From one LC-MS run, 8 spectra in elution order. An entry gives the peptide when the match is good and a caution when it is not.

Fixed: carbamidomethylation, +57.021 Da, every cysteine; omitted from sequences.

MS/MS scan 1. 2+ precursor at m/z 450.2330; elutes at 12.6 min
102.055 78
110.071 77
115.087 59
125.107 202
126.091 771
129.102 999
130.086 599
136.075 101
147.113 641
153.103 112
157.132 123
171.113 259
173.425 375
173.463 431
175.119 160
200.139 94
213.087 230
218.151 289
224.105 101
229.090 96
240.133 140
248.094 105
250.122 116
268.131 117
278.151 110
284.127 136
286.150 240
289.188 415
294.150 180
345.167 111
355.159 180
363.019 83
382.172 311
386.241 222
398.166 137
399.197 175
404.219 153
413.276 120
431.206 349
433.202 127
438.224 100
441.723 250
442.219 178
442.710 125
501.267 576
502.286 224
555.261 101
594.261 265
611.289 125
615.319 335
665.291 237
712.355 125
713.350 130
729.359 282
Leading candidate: [Acetyl]-KNNPDAAK 0.90
Chemical formula: C37H62N12O14 | Protein match: Electron transfer flavoprotein FAD-binding domain protein (etfA, D5RDU7) | Measured neutral mass: 898.451 Da
Fragment assignments:
102.055 78 ?
110.071 77 ?
115.087 59 ?
125.107 202 ?
126.091 771 ?
129.102 999 y_1-H2O
130.086 599 y_1-NH3
136.075 101 ?
147.113 641 y_1
153.103 112 ?
157.132 123 ?
171.113 259 b_1
173.425 375 ?
173.463 431 ?
175.119 160 ?
200.139 94 y_2-H2O
213.087 230 internal PD
218.151 289 y_2
224.105 101 ?
229.090 96 ?
240.133 140 ?
248.094 105 ?
250.122 116 ?
268.131 117 b_2-NH3
278.151 110 ?
284.127 136 internal PDA
286.150 240 ?
289.188 415 y_3
294.150 180 ?
345.167 111 ?
355.159 180 ?
363.019 83 ?
382.172 311 b_3-NH3
386.241 222 ?
398.166 137 internal NPDA
399.197 175 b_3
404.219 153 y_4
413.276 120 ?
431.206 349 ?
433.202 127 ?
438.224 100 ?
441.723 250 p-NH3++
442.219 178 ?
442.710 125 ?
501.267 576 y_5
502.286 224 ?
555.261 101 ?
594.261 265 b_5-NH3
611.289 125 b_5
615.319 335 y_6
665.291 237 b_6-NH3
712.355 125 ?
713.350 130 ?
729.359 282 y_7

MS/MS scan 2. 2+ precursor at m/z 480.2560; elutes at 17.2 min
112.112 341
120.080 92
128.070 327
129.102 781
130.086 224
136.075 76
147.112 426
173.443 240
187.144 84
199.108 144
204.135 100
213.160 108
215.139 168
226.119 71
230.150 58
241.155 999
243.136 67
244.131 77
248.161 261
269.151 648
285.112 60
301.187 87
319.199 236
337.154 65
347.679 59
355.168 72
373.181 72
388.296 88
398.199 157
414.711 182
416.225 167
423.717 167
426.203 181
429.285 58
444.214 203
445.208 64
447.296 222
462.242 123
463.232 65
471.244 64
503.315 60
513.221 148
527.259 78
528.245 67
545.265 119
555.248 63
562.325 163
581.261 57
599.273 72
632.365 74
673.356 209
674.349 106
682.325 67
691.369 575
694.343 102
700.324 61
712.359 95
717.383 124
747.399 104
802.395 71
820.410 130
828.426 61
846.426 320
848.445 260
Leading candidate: [Delta:H(2)C(2)]-IEEDKATK 0.80; or other 0.20
Measured neutral mass: 958.497 Da
Fragment assignments:
112.112 341 a_1
120.080 92 ?
128.070 327 ?
129.102 781 y_1-H2O
130.086 224 y_1-NH3
136.075 76 ?
147.112 426 y_1
173.443 240 ?
187.144 84 ?
199.108 144 ?
204.135 100 ?
213.160 108 ?
215.139 168 ?
226.119 71 ?
230.150 58 y_2-H2O
241.155 999 a_2
243.136 67 ?
244.131 77 internal DK
248.161 261 y_2
269.151 648 b_2
285.112 60 ?
301.187 87 y_3-H2O
319.199 236 y_3
337.154 65 ?
347.679 59 b_6-H2O++
355.168 72 ?
373.181 72 ?
388.296 88 ?
398.199 157 b_3
414.711 182 ?
416.225 167 ?
423.717 167 ?
426.203 181 ?
429.285 58 y_4-H2O
444.214 203 internal EDKA
445.208 64 ?
447.296 222 y_4
462.242 123 ?
463.232 65 ?
471.244 64 p-H2O++
503.315 60 ?
513.221 148 b_4
527.259 78 ?
528.245 67 ?
545.265 119 ?
555.248 63 ?
562.325 163 y_5
581.261 57 ?
599.273 72 ?
632.365 74 ?
673.356 209 y_6-H2O
674.349 106 y_6-NH3
682.325 67 ?
691.369 575 y_6
694.343 102 b_6-H2O
700.324 61 ?
712.359 95 b_6
717.383 124 ?
747.399 104 ?
802.395 71 y_7-H2O
820.410 130 y_7
828.426 61 ?
846.426 320 ?
848.445 260 ?

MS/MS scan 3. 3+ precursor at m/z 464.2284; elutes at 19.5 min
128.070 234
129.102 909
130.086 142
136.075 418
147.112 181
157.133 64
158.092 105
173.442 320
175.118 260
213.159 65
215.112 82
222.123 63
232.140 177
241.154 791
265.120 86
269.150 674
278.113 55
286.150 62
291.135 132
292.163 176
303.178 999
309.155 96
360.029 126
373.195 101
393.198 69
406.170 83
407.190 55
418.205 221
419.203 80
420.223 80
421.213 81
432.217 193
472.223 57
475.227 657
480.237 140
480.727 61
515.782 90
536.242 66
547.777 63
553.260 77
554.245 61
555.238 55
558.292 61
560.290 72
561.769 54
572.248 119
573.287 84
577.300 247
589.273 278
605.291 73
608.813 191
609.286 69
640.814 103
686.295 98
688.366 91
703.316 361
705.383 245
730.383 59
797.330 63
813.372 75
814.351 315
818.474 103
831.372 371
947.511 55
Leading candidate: [Delta:H(2)C(2)]-LEYKQNNGDAGR 0.90
Protein match: Major outer membrane protein (HMPREF0397_1003, D5RCR8) | Measured neutral mass: 1389.663 Da
Fragment assignments:
128.070 234 ?
129.102 909 ?
130.086 142 ?
136.075 418 immonium Y
147.112 181 ?
157.133 64 ?
158.092 105 y_1-NH3
173.442 320 ?
175.118 260 y_1
213.159 65 ?
215.112 82 y_2-NH3
222.123 63 ?
232.140 177 y_2
241.154 791 a_2
265.120 86 ?
269.150 674 b_2
278.113 55 ?
286.150 62 y_3-NH3
291.135 132 ?
292.163 176 ?
303.178 999 y_3
309.155 96 ?
360.029 126 ?
373.195 101 ?
393.198 69 b_6-NH3++
406.170 83 ?
407.190 55 ?
418.205 221 y_4
419.203 80 ?
420.223 80 internal YKQ
421.213 81 ?
432.217 193 b_3
472.223 57 ?
475.227 657 y_5
480.237 140 y_9++
480.727 61 ?
515.782 90 ?
536.242 66 b_9-NH3++
547.777 63 ?
553.260 77 y_10-NH3++
554.245 61 ?
555.238 55 ?
558.292 61 ?
560.290 72 ?
561.769 54 y_10++
572.248 119 y_6-NH3
573.287 84 ?
577.300 247 ?
589.273 278 y_6
605.291 73 ?
608.813 191 ?
609.286 69 ?
640.814 103 ?
686.295 98 ?
688.366 91 b_5
703.316 361 y_7
705.383 245 ?
730.383 59 ?
797.330 63 ?
813.372 75 ?
814.351 315 y_8-NH3
818.474 103 ?
831.372 371 y_8
947.511 55 ?

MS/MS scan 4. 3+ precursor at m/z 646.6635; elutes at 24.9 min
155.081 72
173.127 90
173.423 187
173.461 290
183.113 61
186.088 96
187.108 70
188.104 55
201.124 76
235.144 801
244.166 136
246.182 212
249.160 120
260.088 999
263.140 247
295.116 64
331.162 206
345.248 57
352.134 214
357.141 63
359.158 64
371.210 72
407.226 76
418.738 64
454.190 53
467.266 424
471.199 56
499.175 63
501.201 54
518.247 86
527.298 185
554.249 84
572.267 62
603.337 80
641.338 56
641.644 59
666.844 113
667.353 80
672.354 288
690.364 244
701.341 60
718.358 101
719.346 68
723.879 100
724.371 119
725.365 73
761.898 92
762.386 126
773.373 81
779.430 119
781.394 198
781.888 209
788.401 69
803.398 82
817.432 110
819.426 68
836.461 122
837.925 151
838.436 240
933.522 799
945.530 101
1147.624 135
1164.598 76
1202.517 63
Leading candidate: VYLDNN[Deamidated]ATTKVDEEVVK 0.60; or VYLDN[Deamidated]NATTKVDEEVVK 0.35
The peaks do not settle the modification site.
Protein match: Cysteine desulfurase (nifS, D5RE20) | Measured neutral mass: 1936.969 Da
Fragment assignments for the leading candidate:
155.081 72 ?
173.127 90 y_3++
173.423 187 ?
173.461 290 ?
183.113 61 ?
186.088 96 ?
187.108 70 ?
188.104 55 ?
201.124 76 ?
235.144 801 a_2
244.166 136 ?
246.182 212 y_2
249.160 120 ?
260.088 999 ?
263.140 247 b_2
295.116 64 ?
331.162 206 ?
345.248 57 y_3
352.134 214 ?
357.141 63 ?
359.158 64 ?
371.210 72 ?
407.226 76 ?
418.738 64 ?
454.190 53 ?
467.266 424 ?
471.199 56 ?
499.175 63 ?
501.201 54 ?
518.247 86 ?
527.298 185 ?
554.249 84 ?
572.267 62 ?
603.337 80 y_5
641.338 56 ?
641.644 59 ?
666.844 113 ?
667.353 80 y_12++
672.354 288 ?
690.364 244 ?
701.341 60 y_6-NH3
718.358 101 y_6
719.346 68 ?
723.879 100 ?
724.371 119 y_13++
725.365 73 ?
761.898 92 ?
762.386 126 ?
773.373 81 y_14-NH3++
779.430 119 ?
781.394 198 ?
781.888 209 y_14++
788.401 69 ?
803.398 82 ?
817.432 110 y_7
819.426 68 ?
836.461 122 ?
837.925 151 ?
838.436 240 y_15++
933.522 799 ?
945.530 101 y_8
1147.624 135 y_10
1164.598 76 ?
1202.517 63 ?

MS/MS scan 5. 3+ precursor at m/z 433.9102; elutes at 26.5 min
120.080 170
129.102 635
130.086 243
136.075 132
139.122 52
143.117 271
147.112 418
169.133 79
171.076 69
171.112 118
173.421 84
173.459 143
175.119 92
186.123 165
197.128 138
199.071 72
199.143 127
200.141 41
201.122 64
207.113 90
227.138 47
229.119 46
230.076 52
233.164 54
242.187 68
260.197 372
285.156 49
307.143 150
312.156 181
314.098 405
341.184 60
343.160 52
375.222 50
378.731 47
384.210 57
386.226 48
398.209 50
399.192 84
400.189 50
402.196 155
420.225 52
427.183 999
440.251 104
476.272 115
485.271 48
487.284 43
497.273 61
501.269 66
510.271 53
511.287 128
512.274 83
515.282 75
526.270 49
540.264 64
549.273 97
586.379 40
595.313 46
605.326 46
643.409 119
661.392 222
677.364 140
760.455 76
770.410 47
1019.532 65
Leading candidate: [Delta:H(2)C(2)]-IGDDLVGKTDLK 0.90
Protein match: L-erythro-3,5-diaminohexanoate dehydrogenase (kdd, Q8RHX3) | Measured neutral mass: 1298.709 Da
Fragment assignments:
120.080 170 ?
129.102 635 y_1-H2O
130.086 243 y_1-NH3
136.075 132 ?
139.122 52 ?
143.117 271 ?
147.112 418 y_1
169.133 79 a_2
171.076 69 ?
171.112 118 ?
173.421 84 ?
173.459 143 ?
175.119 92 ?
186.123 165 ?
197.128 138 b_2
199.071 72 ?
199.143 127 ?
200.141 41 ?
201.122 64 ?
207.113 90 ?
227.138 47 ?
229.119 46 ?
230.076 52 ?
233.164 54 ?
242.187 68 y_2-H2O
260.197 372 y_2
285.156 49 ?
307.143 150 ?
312.156 181 b_3
314.098 405 ?
341.184 60 ?
343.160 52 ?
375.222 50 y_3
378.731 47 ?
384.210 57 ?
386.226 48 ?
398.209 50 ?
399.192 84 ?
400.189 50 ?
402.196 155 internal GKTD
420.225 52 ?
427.183 999 b_4
440.251 104 ?
476.272 115 y_4
485.271 48 ?
487.284 43 ?
497.273 61 ?
501.269 66 ?
510.271 53 ?
511.287 128 ?
512.274 83 a_5
515.282 75 ?
526.270 49 ?
540.264 64 b_5
549.273 97 ?
586.379 40 ?
595.313 46 ?
605.326 46 ?
643.409 119 ?
661.392 222 y_6
677.364 140 ?
760.455 76 y_7
770.410 47 ?
1019.532 65 ?

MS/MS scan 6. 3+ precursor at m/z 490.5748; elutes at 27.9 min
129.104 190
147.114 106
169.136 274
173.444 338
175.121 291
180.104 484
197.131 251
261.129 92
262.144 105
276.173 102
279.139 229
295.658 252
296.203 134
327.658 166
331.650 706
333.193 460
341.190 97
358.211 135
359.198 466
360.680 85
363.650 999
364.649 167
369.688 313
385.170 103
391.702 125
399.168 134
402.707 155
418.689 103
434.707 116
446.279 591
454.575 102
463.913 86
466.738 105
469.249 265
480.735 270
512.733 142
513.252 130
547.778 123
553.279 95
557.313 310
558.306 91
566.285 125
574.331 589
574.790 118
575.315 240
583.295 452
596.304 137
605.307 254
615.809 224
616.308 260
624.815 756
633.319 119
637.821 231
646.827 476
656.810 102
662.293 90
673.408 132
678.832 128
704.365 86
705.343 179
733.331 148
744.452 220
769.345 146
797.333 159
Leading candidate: IM[Oxidation]ALGADAVQLGTR and a calcium ion in place of two protons (+37.947 Da), position not fixed by the fragments 0.40; or other 0.60
Measured neutral mass: 1468.703 Da
Fragment assignments:
129.104 190 ?
147.114 106 ?
169.136 274 ?
173.444 338 ?
175.121 291 y_1
180.104 484 ?
197.131 251 b_2-CH4SO
261.129 92 b_2
262.144 105 ?
276.173 102 y_2
279.139 229 ?
295.658 252 ?
296.203 134 ?
327.658 166 ?
331.650 706 ?
333.193 460 y_3
341.190 97 ?
358.211 135 ?
359.198 466 ?
360.680 85 ?
363.650 999 ?
364.649 167 ?
369.688 313 ?
385.170 103 ?
391.702 125 ?
399.168 134 ?
402.707 155 ?
418.689 103 ?
434.707 116 ?
446.279 591 y_4
454.575 102 ?
463.913 86 ?
466.738 105 ?
469.249 265 p-CH4SO+++
480.735 270 ?
512.733 142 ?
513.252 130 y_10++
547.778 123 ?
553.279 95 ?
557.313 310 y_5-NH3
558.306 91 ?
566.285 125 ?
574.331 589 y_5
574.790 118 ?
575.315 240 ?
583.295 452 ?
596.304 137 y_12-H2O++
605.307 254 y_12++
615.809 224 ?
616.308 260 ?
624.815 756 ?
633.319 119 ?
637.821 231 ?
646.827 476 y_13-CH4SO++
656.810 102 ?
662.293 90 b_7-CH4SO
673.408 132 y_6
678.832 128 y_13++
704.365 86 ?
705.343 179 ?
733.331 148 b_8-CH4SO
744.452 220 y_7
769.345 146 ?
797.333 159 b_8

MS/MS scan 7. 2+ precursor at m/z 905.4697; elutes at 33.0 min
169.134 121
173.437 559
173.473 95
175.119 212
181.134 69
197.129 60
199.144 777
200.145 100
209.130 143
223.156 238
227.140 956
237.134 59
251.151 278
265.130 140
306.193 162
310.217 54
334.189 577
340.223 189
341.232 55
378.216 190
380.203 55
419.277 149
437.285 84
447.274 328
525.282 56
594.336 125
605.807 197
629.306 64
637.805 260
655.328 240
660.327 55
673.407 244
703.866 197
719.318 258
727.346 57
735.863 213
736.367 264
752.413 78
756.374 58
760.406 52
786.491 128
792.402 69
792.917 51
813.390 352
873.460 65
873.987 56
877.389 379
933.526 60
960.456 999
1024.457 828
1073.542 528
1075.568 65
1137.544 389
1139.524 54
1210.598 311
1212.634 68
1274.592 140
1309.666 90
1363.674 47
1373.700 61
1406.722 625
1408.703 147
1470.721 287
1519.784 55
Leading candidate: [Acetyl]-AIIPVHIFGTPANM[Oxidation]DR 0.55; or other 0.45
Measured neutral mass: 1808.925 Da
Fragment assignments:
169.134 121 ?
173.437 559 ?
173.473 95 ?
175.119 212 y_1
181.134 69 ?
197.129 60 ?
199.144 777 a_2
200.145 100 a_2 isotope
209.130 143 b_2-H2O
223.156 238 ?
227.140 956 b_2
237.134 59 ?
251.151 278 ?
265.130 140 ?
306.193 162 ?
310.217 54 ?
334.189 577 internal PVH
340.223 189 b_3
341.232 55 ?
378.216 190 ?
380.203 55 ?
419.277 149 ?
437.285 84 ?
447.274 328 internal IPVH
525.282 56 ?
594.336 125 ?
605.807 197 y_11-CH4SO++
629.306 64 ?
637.805 260 y_11++
655.328 240 ?
660.327 55 ?
673.407 244 b_6
703.866 197 y_13-CH4SO++
719.318 258 y_6
727.346 57 y_13-NH3++
735.863 213 y_13++
736.367 264 y_13++ isotope
752.413 78 ?
756.374 58 ?
760.406 52 y_14-CH4SO++
786.491 128 b_7
792.402 69 y_14++
792.917 51 ?
813.390 352 y_8-CH4SO
873.460 65 ?
873.987 56 ?
877.389 379 y_8
933.526 60 ?
960.456 999 y_9-CH4SO
1024.457 828 y_9
1073.542 528 y_10-CH4SO
1075.568 65 ?
1137.544 389 y_10
1139.524 54 ?
1210.598 311 y_11-CH4SO
1212.634 68 ?
1274.592 140 y_11
1309.666 90 y_12-CH4SO
1363.674 47 ?
1373.700 61 ?
1406.722 625 y_13-CH4SO
1408.703 147 ?
1470.721 287 y_13
1519.784 55 ?

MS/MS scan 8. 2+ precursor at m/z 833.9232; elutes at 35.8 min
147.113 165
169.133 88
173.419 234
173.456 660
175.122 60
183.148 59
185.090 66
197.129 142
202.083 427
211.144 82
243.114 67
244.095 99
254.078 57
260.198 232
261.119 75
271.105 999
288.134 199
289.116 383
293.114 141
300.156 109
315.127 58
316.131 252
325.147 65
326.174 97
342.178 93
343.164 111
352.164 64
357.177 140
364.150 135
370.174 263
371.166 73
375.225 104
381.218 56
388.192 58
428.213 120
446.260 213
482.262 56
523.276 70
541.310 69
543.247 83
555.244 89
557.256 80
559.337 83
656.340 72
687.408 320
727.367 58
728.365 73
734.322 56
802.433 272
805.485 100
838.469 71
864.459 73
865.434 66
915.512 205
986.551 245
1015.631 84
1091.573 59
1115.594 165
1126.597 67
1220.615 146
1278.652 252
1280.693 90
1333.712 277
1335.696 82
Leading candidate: SNSVYEAIDGALADIK as its M+1 isotope 0.99
Chemical formula: C72H116N18O27 | Protein match: Recombination factor protein RarA (HMPREF0397_0137, D5RAA2) | Measured neutral mass: 1665.832 Da (M+1 peak)
Fragment assignments:
147.113 165 y_1
169.133 88 ?
173.419 234 ?
173.456 660 ?
175.122 60 ?
183.148 59 ?
185.090 66 ?
197.129 142 ?
202.083 427 b_2
211.144 82 ?
243.114 67 ?
244.095 99 internal DGA
254.078 57 ?
260.198 232 y_2
261.119 75 a_3
271.105 999 b_3-H2O
288.134 199 ?
289.116 383 b_3
293.114 141 internal YE
300.156 109 internal AID
315.127 58 ?
316.131 252 ?
325.147 65 ?
326.174 97 ?
342.178 93 ?
343.164 111 ?
352.164 64 ?
357.177 140 internal AIDG
364.150 135 internal YEA
370.174 263 b_4-H2O
371.166 73 ?
375.225 104 y_3
381.218 56 ?
388.192 58 ?
428.213 120 ?
446.260 213 y_4
482.262 56 ?
523.276 70 ?
541.310 69 ?
543.247 83 ?
555.244 89 ?
557.256 80 ?
559.337 83 y_5
656.340 72 ?
687.408 320 y_7
727.367 58 ?
728.365 73 ?
734.322 56 ?
802.433 272 y_8
805.485 100 ?
838.469 71 ?
864.459 73 ?
865.434 66 ?
915.512 205 y_9
986.551 245 y_10
1015.631 84 ?
1091.573 59 ?
1115.594 165 y_11
1126.597 67 ?
1220.615 146 ?
1278.652 252 y_12
1280.693 90 ?
1333.712 277 ?
1335.696 82 ?

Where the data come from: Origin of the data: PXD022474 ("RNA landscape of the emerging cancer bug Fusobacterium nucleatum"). The sample analysed here came from Fusobacterium nucleatum subsp. nucleatum ATCC 23726. The digest was prepared with trypsin. Fragment spectra were generated by HCD and measured on Orbitrap Fusion.